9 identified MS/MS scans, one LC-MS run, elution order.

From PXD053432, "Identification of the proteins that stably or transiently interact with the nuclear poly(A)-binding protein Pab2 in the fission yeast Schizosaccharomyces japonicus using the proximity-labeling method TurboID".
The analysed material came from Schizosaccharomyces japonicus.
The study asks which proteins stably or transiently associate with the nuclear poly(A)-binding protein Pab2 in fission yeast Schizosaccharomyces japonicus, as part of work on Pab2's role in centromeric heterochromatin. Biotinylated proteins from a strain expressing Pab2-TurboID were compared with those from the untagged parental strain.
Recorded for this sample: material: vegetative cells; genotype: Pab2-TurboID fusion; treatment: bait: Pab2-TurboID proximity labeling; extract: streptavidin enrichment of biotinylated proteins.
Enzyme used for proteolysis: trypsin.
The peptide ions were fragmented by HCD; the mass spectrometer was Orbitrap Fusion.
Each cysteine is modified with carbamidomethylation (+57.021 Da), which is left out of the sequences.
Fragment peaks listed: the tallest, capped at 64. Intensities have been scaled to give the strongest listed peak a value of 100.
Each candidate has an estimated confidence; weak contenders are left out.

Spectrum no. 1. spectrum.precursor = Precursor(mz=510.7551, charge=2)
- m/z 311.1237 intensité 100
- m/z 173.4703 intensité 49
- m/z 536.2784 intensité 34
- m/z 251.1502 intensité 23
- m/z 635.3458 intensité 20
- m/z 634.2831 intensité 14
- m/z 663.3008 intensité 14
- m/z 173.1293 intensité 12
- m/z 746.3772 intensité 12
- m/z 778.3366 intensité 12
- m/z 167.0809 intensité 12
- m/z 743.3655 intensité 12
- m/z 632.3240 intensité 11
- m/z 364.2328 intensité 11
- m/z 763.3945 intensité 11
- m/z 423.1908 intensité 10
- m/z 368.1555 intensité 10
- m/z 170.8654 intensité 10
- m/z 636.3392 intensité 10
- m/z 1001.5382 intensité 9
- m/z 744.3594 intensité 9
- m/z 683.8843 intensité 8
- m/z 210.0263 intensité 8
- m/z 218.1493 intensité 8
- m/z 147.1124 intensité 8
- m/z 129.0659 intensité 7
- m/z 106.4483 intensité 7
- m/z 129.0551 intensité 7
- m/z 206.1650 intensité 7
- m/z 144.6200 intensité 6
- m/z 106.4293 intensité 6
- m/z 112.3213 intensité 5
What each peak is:
y1	147.1124
b3-18	368.1555
y3	423.1908
y4	536.2784
y5	635.3458
y6-17	746.3772
y6	763.3945
Assignment: EQQVLM[Oxidation]EK (confidence 0.99)
Modified residues: oxidation on M6
Precursor error: -0.1 ppm
Species: Schizosaccharomyces japonicus
Observed mass: 1019.496 Da
Order taken from the database: E1-Q2, M6-E7

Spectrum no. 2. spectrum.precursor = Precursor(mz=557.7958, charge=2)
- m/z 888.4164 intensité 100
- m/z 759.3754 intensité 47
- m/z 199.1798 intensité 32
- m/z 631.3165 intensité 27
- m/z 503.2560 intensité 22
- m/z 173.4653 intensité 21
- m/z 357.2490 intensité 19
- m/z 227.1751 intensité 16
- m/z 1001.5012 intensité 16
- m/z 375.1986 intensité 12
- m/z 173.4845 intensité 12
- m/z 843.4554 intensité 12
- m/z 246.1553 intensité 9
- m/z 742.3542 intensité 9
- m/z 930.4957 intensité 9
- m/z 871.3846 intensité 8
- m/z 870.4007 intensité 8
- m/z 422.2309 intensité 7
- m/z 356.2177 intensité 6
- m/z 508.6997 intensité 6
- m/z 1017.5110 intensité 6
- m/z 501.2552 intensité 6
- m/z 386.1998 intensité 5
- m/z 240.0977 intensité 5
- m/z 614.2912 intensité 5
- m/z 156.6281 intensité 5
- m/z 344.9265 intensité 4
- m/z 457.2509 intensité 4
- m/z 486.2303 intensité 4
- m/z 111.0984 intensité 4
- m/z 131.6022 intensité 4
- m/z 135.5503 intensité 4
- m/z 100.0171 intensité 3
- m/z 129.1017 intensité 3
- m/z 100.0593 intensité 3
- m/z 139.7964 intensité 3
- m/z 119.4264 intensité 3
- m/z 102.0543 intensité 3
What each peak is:
E immonium	102.0543
a2	199.1798
b2	227.1751
y2	246.1553
b3	356.2177
y3	375.1986
y4-17	486.2303
y8(2+)	501.2552
y4	503.2560
y5-17	614.2912
y5	631.3165
y6-17	742.3542
y6	759.3754
y7-18	870.4007
y7-17	871.3846
y7	888.4164
y8	1001.5012
Assignment: LLEQQQEAR (confidence 0.99)
Modified residues: none
Precursor error: -0.7 ppm
Observed mass: 1113.577 Da
Order taken from the database: A8-R9

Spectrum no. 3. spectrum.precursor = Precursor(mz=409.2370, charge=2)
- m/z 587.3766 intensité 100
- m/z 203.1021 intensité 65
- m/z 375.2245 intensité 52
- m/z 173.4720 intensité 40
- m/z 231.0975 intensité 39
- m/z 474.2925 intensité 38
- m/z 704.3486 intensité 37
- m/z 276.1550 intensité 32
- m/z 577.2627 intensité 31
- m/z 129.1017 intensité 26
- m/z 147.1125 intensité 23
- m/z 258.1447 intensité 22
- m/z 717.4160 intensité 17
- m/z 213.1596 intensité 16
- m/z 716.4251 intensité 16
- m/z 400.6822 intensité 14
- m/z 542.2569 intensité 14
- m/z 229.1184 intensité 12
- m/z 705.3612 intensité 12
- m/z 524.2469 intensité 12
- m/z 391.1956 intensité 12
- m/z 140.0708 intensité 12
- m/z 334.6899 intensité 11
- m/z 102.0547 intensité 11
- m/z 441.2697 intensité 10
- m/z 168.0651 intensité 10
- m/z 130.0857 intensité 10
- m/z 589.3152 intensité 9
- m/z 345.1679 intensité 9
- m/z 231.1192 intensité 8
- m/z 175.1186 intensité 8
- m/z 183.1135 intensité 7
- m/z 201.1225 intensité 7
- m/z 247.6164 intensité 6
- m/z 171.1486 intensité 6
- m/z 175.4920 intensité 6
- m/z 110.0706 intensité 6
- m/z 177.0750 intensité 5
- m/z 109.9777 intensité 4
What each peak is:
E immonium	102.0547
y1-18	129.1017
y1-17	130.0857
y1	147.1125
int VE-28	201.1225
a2	203.1021
int IV	213.1596
int VE	229.1184
b2	231.0975
y2-18	258.1447
y2	276.1550
y3	375.2245
int EIVV	441.2697
y4	474.2925
y5	587.3766
y6	716.4251
Assignment: TEIVVEK (confidence 0.99)
Modified residues: none
Precursor error: +0.2 ppm
Species: Schizosaccharomyces japonicus
Observed mass: 816.459 Da
Order taken from the database: none

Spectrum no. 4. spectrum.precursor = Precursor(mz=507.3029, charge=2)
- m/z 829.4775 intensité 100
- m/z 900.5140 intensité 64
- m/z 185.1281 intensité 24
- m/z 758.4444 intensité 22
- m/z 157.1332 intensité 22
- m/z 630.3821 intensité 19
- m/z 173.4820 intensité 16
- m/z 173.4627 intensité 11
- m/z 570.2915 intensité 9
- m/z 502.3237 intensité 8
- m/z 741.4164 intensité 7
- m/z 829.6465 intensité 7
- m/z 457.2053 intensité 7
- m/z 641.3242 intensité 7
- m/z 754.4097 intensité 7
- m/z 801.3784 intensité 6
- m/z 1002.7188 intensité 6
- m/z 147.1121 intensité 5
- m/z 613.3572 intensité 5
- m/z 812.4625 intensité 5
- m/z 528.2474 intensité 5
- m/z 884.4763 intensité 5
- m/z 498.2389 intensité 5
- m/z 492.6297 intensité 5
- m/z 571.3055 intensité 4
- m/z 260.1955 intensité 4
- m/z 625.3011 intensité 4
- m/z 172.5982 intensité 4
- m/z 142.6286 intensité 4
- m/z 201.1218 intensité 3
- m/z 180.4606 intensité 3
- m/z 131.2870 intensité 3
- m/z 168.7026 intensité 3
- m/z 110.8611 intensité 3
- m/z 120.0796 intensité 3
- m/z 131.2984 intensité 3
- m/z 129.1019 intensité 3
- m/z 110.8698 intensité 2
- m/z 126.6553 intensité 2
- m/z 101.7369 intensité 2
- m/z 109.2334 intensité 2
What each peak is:
y1-18	129.1019
y1	147.1121
a2	157.1332
b2	185.1281
y2	260.1955
int AQQE	457.2053
y4	502.3237
y5-17	613.3572
y5	630.3821
b6	641.3242
y6-17	741.4164
b7	754.4097
y6	758.4444
y7	829.4775
y8	900.5140
Assignment: IAAQQEILK (confidence 0.99)
Modified residues: none
Precursor error: -0.4 ppm
Species: Schizosaccharomyces japonicus
Observed mass: 1012.591 Da
Order taken from the database: none

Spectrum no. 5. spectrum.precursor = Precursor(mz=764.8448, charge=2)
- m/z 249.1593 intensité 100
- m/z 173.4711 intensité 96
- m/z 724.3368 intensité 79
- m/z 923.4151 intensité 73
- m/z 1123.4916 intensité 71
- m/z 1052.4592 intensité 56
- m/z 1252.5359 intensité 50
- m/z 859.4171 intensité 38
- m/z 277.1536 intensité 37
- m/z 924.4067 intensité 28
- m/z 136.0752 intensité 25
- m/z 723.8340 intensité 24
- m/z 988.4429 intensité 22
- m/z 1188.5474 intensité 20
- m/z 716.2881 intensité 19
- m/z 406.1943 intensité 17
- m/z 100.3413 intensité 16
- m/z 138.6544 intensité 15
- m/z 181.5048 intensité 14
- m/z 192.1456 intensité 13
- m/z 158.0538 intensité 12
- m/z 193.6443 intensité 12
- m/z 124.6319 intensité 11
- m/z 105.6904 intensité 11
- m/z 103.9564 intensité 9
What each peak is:
Y immonium	136.0752
a2	249.1593
b2	277.1536
b3	406.1943
y8-64	859.4171
y8	923.4151
y9	1052.4592
y10	1123.4916
y11	1252.5359
Assignment: YLEAEGNM[Oxidation]IETDK (confidence 0.90)
Modified residues: oxidation on M8
Precursor error: -0.8 ppm
Species: Schizosaccharomyces japonicus
Observed mass: 1527.675 Da
Order taken from the database: Y1-L2, G6-K13

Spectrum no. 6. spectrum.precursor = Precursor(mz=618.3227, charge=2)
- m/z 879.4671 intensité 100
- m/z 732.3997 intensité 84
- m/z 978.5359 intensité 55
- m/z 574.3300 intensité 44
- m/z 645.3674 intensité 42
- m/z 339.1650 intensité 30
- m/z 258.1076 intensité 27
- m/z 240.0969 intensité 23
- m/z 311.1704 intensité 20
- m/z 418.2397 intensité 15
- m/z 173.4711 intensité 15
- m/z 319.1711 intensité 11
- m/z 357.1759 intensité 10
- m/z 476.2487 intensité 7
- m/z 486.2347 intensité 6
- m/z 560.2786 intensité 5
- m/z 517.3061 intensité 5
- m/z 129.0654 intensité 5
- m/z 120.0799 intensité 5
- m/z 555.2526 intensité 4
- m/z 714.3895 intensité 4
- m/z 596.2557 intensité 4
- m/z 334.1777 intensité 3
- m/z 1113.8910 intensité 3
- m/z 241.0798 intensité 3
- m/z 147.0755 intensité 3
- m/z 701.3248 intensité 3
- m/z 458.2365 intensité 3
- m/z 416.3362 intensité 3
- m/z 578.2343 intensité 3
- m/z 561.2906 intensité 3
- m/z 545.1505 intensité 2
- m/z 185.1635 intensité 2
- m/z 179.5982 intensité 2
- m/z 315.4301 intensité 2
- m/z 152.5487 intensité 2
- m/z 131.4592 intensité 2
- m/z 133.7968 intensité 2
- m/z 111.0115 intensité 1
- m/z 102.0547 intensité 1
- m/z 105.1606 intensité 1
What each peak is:
a1	102.0547
F immonium	120.0799
int AG	129.0654
b2-18	240.0969
b2-17	241.0798
b2	258.1076
y3	319.1711
int VFS	334.1777
b3-18	339.1650
b3	357.1759
y4	418.2397
b4-18	486.2347
y5	517.3061
y6	574.3300
y7	645.3674
b7-18	701.3248
y8-18	714.3895
y8	732.3997
y9	879.4671
y10	978.5359
Assignment: EQVFSAGVVSGR (confidence 0.99)
Modified residues: none
Precursor error: +0.2 ppm
Species: Schizosaccharomyces japonicus
Observed mass: 1234.631 Da
Order taken from the database: E1-Q2, S10-R12

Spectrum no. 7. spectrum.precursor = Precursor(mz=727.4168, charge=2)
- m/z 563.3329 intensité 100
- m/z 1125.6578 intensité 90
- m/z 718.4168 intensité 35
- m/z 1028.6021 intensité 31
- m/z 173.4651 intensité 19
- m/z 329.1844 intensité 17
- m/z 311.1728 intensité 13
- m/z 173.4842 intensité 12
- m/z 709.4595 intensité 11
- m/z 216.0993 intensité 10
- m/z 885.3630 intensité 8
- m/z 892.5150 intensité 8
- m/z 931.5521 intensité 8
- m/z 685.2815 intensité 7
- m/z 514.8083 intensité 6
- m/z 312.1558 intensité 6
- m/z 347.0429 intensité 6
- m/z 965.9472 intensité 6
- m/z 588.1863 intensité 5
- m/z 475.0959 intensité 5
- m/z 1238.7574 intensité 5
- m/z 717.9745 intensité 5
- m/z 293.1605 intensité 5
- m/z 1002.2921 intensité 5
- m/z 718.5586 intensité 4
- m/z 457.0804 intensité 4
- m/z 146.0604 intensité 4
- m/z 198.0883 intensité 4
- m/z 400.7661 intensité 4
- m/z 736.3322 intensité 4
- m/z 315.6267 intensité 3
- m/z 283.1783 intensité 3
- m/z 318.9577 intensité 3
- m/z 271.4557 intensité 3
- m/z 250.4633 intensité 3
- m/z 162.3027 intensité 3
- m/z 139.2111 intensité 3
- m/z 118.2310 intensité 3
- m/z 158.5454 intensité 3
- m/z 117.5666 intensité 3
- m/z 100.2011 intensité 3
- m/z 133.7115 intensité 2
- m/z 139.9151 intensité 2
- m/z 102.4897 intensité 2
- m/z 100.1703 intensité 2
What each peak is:
b2-18	198.0883
b2	216.0993
b3-18	311.1728
b3-17	312.1558
b3	329.1844
y10(2+)	514.8083
y11(2+)	563.3329
p-18(2+)	718.4168
y9	931.5521
y10	1028.6021
y11	1125.6578
Assignment: QSLPPGLVVTEVSK (confidence 0.90)
Modified residues: none
Precursor error: +0.2 ppm
Species: Schizosaccharomyces japonicus
Observed mass: 1452.819 Da
Order taken from the database: Q1-S2, G6-K14

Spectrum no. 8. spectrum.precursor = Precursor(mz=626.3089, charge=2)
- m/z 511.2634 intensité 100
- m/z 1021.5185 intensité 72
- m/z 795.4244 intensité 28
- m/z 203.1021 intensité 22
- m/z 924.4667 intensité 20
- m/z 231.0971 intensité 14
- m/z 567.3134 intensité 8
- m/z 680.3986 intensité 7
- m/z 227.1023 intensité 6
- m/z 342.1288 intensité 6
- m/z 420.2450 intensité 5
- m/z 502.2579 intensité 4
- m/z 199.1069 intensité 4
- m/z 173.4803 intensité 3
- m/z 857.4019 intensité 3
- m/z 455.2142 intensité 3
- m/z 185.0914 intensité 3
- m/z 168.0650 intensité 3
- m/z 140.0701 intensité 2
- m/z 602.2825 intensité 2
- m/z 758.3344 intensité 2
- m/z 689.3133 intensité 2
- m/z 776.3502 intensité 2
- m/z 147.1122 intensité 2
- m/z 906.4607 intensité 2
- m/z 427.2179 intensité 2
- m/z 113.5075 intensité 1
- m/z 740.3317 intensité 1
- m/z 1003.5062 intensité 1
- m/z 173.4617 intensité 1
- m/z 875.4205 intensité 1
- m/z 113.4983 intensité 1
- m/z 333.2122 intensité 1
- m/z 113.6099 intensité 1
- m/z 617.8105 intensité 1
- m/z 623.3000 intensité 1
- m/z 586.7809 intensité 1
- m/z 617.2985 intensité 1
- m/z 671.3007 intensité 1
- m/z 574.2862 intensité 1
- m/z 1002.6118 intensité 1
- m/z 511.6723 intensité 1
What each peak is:
y1	147.1122
int EP-28	199.1069
a2	203.1021
int EP	227.1023
b2	231.0971
y3	333.2122
int PED	342.1288
y4	420.2450
int PEDL	455.2142
y9-18(2+)	502.2579
y9(2+)	511.2634
y5	567.3134
int PEDLF	602.2825
p-18(2+)	617.2985
y6	680.3986
int PEDLFS	689.3133
y7	795.4244
y8-18	906.4607
y8	924.4667
y9-18	1003.5062
y9	1021.5185
Assignment: TEPEDLFSSVK (confidence 0.99)
Modified residues: none
Precursor error: +0.2 ppm
Species: Schizosaccharomyces japonicus
Observed mass: 1250.603 Da
Order taken from the database: T1-E2, S9-V10

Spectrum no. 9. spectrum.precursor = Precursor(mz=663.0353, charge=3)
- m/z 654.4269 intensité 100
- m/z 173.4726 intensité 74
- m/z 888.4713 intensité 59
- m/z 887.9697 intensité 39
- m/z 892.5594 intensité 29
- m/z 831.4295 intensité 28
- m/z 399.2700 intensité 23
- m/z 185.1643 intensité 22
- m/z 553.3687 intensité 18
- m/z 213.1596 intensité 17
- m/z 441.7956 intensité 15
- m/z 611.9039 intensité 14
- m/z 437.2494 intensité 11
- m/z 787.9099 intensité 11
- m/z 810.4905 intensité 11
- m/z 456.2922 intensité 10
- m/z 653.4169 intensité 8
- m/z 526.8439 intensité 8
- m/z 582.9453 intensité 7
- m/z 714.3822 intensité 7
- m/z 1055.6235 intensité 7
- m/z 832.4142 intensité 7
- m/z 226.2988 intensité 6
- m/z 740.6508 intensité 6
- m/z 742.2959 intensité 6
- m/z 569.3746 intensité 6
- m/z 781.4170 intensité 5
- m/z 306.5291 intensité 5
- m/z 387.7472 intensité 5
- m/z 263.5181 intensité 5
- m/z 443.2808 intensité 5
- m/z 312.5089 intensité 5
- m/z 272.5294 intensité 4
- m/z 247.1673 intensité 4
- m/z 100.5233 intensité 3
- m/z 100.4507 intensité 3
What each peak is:
a2	185.1643
b2	213.1596
int PNKP	437.2494
y5	553.3687
y12(2+)	714.3822
y13(2+)	787.9099
y14(2+)	831.4295
y15(2+)	887.9697
y15(2+) 13C	888.4713
y8	892.5594
y9	1055.6235
Assignment: LVLSFDEQYPNKPPLVK (confidence 0.90)
Modified residues: none
Precursor error: +0.7 ppm
Species: Schizosaccharomyces japonicus
Observed mass: 1986.084 Da
Order taken from the database: L1-V2, D6-Q8, P10-K12, P13-K17